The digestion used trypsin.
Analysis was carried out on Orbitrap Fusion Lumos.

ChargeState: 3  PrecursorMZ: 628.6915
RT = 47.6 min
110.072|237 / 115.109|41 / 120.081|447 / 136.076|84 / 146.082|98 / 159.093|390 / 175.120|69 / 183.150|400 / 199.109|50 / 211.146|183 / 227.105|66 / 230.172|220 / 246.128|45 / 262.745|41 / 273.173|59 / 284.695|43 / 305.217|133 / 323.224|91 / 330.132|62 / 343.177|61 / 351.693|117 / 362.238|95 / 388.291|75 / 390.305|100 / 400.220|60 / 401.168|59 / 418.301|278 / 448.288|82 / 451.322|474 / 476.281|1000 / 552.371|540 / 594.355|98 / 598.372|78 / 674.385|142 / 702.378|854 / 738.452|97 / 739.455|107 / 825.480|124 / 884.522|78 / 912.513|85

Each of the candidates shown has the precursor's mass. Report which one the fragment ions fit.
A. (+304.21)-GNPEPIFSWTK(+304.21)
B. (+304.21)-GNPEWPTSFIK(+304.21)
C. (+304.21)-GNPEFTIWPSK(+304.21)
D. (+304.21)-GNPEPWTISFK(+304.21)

Best fit: A

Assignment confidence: confident, 99%
Matched peaks: 451.322 -> y1, 552.371 -> y2, 738.452 -> y3, 825.480 -> y4, 362.238 -> b1, 476.281 -> b2, 702.378 -> b4, 912.513 -> b6, 448.288 -> a2, 674.385 -> a4, 884.522 -> a6, 183.150 -> PI-CO internal, 199.109 -> PE-CO internal, 211.146 -> PI internal, 227.105 -> PE internal, 120.081 -> F immonium, 159.093 -> W immonium, 305.217 -> whole tag